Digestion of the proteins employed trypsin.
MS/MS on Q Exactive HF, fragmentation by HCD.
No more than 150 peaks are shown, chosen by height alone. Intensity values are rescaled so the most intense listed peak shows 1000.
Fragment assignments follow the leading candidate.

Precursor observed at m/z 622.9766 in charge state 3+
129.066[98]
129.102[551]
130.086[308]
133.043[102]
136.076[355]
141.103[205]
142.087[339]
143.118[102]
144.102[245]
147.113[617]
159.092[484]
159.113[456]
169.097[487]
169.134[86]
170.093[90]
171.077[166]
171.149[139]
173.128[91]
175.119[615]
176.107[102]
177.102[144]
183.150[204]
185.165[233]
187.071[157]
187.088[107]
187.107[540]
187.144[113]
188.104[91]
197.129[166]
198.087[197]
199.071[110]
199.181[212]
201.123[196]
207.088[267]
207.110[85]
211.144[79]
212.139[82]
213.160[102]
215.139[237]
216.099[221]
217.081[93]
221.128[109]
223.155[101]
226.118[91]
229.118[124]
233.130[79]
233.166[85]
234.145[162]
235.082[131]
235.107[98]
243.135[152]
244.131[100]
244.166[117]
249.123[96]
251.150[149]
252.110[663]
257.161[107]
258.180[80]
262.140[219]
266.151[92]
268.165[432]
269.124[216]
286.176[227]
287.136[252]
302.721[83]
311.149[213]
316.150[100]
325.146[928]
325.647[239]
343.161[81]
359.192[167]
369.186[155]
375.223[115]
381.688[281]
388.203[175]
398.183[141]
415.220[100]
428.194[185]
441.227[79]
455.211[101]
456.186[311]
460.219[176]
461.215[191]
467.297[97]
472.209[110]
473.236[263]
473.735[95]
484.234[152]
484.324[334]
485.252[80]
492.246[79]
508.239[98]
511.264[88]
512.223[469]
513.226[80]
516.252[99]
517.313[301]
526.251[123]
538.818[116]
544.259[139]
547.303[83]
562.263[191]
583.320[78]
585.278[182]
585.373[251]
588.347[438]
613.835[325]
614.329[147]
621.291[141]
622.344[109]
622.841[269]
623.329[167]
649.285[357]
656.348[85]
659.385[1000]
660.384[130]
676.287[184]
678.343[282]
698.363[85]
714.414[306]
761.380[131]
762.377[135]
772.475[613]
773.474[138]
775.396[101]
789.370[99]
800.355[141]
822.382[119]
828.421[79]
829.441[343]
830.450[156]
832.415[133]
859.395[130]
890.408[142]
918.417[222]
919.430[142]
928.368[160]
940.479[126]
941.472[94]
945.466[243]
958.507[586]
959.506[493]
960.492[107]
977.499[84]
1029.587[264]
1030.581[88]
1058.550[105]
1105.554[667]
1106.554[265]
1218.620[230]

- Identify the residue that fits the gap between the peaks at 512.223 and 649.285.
  The residue matching the gap of 137.062 is histidine (H), residue mass 137.059.

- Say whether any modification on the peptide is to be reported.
  No, none.

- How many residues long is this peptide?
  The peptide has 15 residues.

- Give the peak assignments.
  y1 +R 175.119; y4 +PIV 484.324; y5 +T 585.373; y6 +E 714.414; y7 +D 829.441; y7²⁺ 415.220; y9 +FE 1105.554; b2 +HN 252.110; b4 +PY 512.223; b5 +H 649.285; b5²⁺ 325.146; b6²⁺ +L 381.688; y2-NH3 257.161; y4-NH3 467.297; y8-H2O 940.479; b2-NH3 235.082; a4 484.234; a5 621.291; int PYH 398.183; int PYHL 511.264; immonium Y 136.076; b5²⁺ 13C 325.647; b4 13C 513.226; y7 13C 830.450; y9 13C 1106.554

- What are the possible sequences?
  {"HNPYHLFEDETPIVR": "near certain"}
Likely also present: QSAWLAAGSVVR (2+), giving b2 216.099; b3 287.136; y5 517.313; y6 588.347; y7 659.385; y10 1029.587